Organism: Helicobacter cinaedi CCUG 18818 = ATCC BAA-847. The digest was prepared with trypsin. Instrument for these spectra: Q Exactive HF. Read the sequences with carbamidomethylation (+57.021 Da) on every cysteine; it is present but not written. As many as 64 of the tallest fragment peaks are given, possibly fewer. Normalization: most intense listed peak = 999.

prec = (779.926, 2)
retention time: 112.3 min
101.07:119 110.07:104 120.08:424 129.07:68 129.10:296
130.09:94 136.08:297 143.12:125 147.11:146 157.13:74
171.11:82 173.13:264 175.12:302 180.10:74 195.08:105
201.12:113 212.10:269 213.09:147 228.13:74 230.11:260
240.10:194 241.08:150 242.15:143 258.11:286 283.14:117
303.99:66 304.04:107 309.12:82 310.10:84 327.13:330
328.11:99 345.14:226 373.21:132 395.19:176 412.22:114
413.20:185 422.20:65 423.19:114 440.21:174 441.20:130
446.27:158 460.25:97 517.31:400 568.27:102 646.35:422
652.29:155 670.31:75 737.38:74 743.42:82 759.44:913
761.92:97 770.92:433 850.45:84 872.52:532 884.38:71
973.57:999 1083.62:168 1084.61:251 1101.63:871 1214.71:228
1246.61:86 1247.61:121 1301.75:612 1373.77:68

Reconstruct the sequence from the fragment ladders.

The precursor, m/z 779.926 with charge state 2+, has neutral mass 1557.837 Da.

The y series is read from the C-terminus and starts from water plus a proton (19.018):
y1 175.12: +156.10 = R
y? 446.27: +271.15 = a gap (residues unknown)
y? 517.31: +71.04 = A
y? 646.35: +129.04 = E
y? 759.44: +113.09 = L/I
y? 872.52: +113.08 = L/I
y? 973.57: +101.05 = T
y? 1101.63: +128.06 = Q
y? 1214.71: +113.08 = L/I
y? 1301.75: +87.04 = S
Beyond the last y ion, up to the whole peptide (MH+): 257.09 = possibly C(+57.02) + P, or E + Q

b series from the N-terminal end, starting value H+ (1.007):
b2 258.11: +257.10 = possibly A + W, or C(+57.02) + P, or E + Q
b3 345.14: +87.03 = S

Reading, N- to C-terminus: <257.10>SLQTLLEA<271.15>R (unresolved stretches are given as masses). L is written for L/I.

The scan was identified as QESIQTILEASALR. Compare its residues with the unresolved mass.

- QE: calculated 257.101, observed 257.10
- SAL: calculated 271.153, observed 271.15
The peptide's calculated mass is 1557.836 Da.

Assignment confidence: near certain
Explained peaks:
| m/z | ion |
|---|---|
| 973.57 | y9 |
| 759.44 | y7 |
| 1101.63 | y10 |
| 1301.75 | y12 |
| 872.52 | y8 |
| 770.92 | prec-H2O(2+) |
| 646.35 | y6 |
| 517.31 | y5 |
| 327.13 | b3-H2O |
| 175.12 | y1 |
| 258.11 | b2 |
| 173.13 | SI-CO internal |
| 230.11 | a2 |
| 1084.61 | y10-NH3 |
| 1214.71 | y11 |
| 345.14 | b3 |
| 240.10 | b2-H2O |
| 440.21 | b4-H2O |
| 1083.62 | y10-H2O |
| 446.27 | y4 |
| 241.08 | b2-NH3 |
| 242.15 | IQ internal |
| 441.20 | b4-NH3 |
| 101.07 | a1 |
| 201.12 | SI internal |
| 568.27 | b5-H2O |
| 328.11 | b3-NH3 |
| 670.31 | b6-NH3 |